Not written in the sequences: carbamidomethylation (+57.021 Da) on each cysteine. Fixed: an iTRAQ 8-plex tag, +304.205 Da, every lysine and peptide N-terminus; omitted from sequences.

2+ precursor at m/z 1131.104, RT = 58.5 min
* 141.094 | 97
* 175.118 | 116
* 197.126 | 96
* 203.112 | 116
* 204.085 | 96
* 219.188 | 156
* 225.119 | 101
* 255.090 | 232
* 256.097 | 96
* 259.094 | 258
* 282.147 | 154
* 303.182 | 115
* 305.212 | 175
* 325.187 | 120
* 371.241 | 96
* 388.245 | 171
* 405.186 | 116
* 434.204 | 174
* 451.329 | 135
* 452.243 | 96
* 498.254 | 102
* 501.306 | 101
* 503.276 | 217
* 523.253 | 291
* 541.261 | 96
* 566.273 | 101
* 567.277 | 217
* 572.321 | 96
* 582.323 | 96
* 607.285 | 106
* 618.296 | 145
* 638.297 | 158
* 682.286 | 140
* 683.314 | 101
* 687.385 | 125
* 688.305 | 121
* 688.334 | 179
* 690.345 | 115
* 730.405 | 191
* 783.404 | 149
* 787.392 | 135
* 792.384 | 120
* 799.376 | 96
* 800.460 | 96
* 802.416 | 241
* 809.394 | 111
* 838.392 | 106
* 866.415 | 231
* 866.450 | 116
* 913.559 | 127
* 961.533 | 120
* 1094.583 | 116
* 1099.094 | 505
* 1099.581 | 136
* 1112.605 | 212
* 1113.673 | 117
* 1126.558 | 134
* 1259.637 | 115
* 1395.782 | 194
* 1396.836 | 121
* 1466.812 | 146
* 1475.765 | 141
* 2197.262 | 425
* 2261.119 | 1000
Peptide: M(+15.99)N(+0.98)DIAPNLASLIGEVVGAR
Match confidence: 98%
PTMs: oxidation on M1 and deamidation on N2
Elemental formula: C90[13C]7H165N26[15N]O32S
Matched intensity: 31%
Backbone bonds with an ion: 11 of 18
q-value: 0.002
Neutral mass: 2260.193 Da
Stretches of unproven order: P6-S10, G13-E14, G17-A18
Matched peaks: 175.118 is y1 | 303.182 is y3 | 501.306 is y5 | 687.385 is y7 | 800.460 is y8 | 913.559 is y9 | 1395.782 is y14 | 1466.812 is y15 | 452.243 is b1 | 567.277 is b2 | 682.286 is b3 | 866.415 is b5 | 783.404 is y8-NH3 | 503.276 is b2-CH4SO | 618.296 is b3-CH4SO | 802.416 is b5-CH4SO | 1099.094 is p-CH4SO^2+ | 305.212 is cleaved tag | 1099.581 is p-CH4SO^2+ isotope

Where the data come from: Sample organism: Arachis hypogaea. Sample details: run type: fraction series; material: shell; extract: high-pH reversed-phase peptide fraction; itraq channels: mixed treatment conditions. The peptides result from digestion with trypsin. Instrument for these spectra: TripleTOF 5600.